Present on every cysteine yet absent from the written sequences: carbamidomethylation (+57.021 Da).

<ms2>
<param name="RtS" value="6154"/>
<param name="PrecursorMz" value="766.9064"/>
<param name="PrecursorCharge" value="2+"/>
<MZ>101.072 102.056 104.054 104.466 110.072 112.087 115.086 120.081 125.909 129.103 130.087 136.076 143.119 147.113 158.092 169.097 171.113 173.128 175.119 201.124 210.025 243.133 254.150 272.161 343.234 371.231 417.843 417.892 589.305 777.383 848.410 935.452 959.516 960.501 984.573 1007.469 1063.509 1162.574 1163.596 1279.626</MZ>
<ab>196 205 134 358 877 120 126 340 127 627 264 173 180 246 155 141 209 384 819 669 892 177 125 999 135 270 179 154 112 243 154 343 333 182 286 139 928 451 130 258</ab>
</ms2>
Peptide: SIAVVGASASTVSGGNR, 99%
Molecular formula: C62H109N21O24 | Theoretical neutral mass: 1531.7954 Da | Intensity explained: 49% | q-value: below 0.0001 | Protein's organism: Bordetella bronchiseptica | Neutral mass: 1531.798 Da | Order not fixed by the main ion series: S1-I2, G6-A7, S10-T11, V12-N16
Peaks accounted for:
imm R-NH3	112.087
AV-CO internal	143.119
y1-NH3	158.092
AV internal	171.113
a2	173.128
y1	175.119
b2	201.124
b3-H2O	254.150
b3	272.161
a4	343.234
b4	371.231
y6	589.305
y8	777.383
y9	848.410
y10	935.452
y12	1063.509
y13	1162.574

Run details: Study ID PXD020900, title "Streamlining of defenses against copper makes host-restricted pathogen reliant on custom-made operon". Species: Bordetella bronchiseptica. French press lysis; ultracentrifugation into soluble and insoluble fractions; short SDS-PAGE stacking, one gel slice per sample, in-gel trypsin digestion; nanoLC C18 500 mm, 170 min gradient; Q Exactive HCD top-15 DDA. Cleavage enzyme: trypsin. The instrument in this experiment was Q Exactive.